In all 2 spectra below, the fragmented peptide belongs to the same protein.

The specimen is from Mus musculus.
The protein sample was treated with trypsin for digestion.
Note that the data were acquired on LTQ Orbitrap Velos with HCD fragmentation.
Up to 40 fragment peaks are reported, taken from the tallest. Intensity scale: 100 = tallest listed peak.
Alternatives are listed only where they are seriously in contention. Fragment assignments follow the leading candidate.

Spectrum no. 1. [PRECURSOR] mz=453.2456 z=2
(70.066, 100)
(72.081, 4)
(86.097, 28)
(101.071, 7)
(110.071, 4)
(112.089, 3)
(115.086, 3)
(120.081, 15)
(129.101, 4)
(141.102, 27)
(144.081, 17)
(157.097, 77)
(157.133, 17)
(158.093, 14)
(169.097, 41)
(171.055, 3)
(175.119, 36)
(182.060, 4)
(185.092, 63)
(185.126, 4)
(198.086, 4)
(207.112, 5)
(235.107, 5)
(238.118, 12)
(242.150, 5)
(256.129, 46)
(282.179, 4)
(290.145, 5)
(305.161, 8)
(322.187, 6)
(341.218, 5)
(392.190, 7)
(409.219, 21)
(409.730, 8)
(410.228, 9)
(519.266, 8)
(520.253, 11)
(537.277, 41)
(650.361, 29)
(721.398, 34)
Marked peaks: imm(P) 70.066 | imm(L/I) 86.097 | imm(Q) 101.071 | imm(F) 120.081 | internal PA-28 141.102 | a2 157.097 | internal AI-28 157.133 | y1-17 158.093 | internal PA 169.097 | y1 175.119 | b2 185.092 | internal AI 185.126 | internal SF-28 207.112 | internal SF 235.107 | b3-18 238.118 | internal IQ 242.150 | b3 256.129 | internal PAI 282.179 | y2-17 305.161 | y2 322.187 | y3-17 392.190 | y3 409.219 | y7^2 409.730 | y4-18 519.266 | y4-17 520.253 | y4 537.277 | y5 650.361 | y6 721.398
Matches:
1. SPAIQSFR [99%]

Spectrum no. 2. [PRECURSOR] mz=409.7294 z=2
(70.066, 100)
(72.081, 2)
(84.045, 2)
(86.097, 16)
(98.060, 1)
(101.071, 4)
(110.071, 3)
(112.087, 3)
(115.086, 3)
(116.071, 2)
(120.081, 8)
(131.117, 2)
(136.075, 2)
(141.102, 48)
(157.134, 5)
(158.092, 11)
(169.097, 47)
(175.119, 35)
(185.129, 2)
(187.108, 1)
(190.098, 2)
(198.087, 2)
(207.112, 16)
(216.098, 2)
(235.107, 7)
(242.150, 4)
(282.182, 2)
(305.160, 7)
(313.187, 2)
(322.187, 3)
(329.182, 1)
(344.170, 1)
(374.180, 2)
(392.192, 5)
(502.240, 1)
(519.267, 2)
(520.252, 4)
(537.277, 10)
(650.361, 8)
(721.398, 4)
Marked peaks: imm(P) 70.066 | imm(Q-17) 84.045 | imm(L/I) 86.097 | imm(Q) 101.071 | imm(R-17) 112.087 | imm(F) 120.081 | a2 141.102 | internal AI-28 157.134 | y1-17 158.092 | b2 169.097 | y1 175.119 | internal AI 185.129 | internal QS-18 198.087 | internal SF-28 207.112 | internal QS 216.098 | internal SF 235.107 | internal IQ 242.150 | b3 282.182 | y2-17 305.160 | internal AIQ 313.187 | y2 322.187 | internal IQS 329.182 | y3-17 392.192 | y4-18 519.267 | y4-17 520.252 | y4 537.277 | y5 650.361 | y6 721.398
Matches:
1. PAIQSFR [98%]

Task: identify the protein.
Gamma-crystallin S (Crygs, O35486).

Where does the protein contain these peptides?
SPAIQSFR (167-174), PAIQSFR (168-174).

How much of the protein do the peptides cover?
Sequence coverage: 8/178 residues, 4%.